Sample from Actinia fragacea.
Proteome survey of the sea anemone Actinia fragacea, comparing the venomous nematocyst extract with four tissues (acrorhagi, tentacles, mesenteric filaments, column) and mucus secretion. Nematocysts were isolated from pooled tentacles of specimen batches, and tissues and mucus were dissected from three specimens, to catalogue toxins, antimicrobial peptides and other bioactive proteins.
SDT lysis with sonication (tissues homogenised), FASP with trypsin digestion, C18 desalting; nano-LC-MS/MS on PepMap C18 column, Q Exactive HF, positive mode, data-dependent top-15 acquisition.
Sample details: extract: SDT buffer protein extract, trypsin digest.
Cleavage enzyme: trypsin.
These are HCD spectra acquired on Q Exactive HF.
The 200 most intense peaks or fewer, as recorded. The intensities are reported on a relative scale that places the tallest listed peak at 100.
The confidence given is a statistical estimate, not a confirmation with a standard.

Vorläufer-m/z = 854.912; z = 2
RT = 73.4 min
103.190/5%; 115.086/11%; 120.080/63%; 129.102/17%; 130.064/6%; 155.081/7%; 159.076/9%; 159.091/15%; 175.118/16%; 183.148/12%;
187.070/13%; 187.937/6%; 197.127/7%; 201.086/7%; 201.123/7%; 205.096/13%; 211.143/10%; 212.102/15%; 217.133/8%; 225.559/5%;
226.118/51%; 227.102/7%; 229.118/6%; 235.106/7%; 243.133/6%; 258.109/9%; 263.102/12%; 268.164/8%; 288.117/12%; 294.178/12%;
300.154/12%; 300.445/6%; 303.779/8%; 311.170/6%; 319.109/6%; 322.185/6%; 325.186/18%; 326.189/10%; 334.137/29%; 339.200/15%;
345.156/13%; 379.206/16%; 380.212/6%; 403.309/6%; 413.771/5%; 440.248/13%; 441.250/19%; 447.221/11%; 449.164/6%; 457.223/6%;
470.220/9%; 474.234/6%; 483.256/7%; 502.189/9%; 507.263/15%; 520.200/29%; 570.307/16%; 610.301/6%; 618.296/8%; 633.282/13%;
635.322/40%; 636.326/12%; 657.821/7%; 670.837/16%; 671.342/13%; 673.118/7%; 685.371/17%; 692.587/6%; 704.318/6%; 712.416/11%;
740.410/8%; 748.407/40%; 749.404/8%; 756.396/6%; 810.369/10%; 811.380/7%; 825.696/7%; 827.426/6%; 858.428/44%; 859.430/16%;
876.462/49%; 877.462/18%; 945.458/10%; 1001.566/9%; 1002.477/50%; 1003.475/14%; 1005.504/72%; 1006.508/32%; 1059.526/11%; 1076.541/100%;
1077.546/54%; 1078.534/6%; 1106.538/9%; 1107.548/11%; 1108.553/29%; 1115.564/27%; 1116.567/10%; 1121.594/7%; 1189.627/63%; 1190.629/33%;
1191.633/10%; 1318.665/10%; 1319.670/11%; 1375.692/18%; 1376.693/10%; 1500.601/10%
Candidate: ADFGELAEQIQQGFR - confident, 99%
Mods: none
Explained intensity: 53%
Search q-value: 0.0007
Protein: H(+)-transporting two-sector ATPase (LOC116298244, A0A6P8IB06)
Location: 603-617
Stretches of unproven order: A1-D2
Assigned peaks:
  175.118 y1
  322.185 y2
  379.206 y3
  507.263 y4
  635.322 y5
  748.407 y6
  876.462 y7
  1005.504 y8
  1076.541 y9
  1189.627 y10
  1318.665 y11
  1375.692 y12
  187.070 b2
  334.137 b3
  520.200 b5
  633.282 b6
  704.318 b7
  618.296 y5-NH3
  502.189 b5-H2O
  159.076 a2
  201.086 AE internal
  205.096 FG internal
  235.106 DF-CO internal
  243.133 EL internal
  258.109 EQ internal
  263.102 DF internal
  300.154 GEL internal
  447.221 FGEL internal
  449.164 DFGE internal
  120.080 immonium F
  380.212 y3 13C
  636.326 y5 13C
  749.404 y6 13C
  877.462 y7 13C
  1006.508 y8 13C
  1077.546 y9 13C
  1190.629 y10 13C
  1191.633 y10 13C2
  1319.670 y11 13C
  1376.693 y12 13C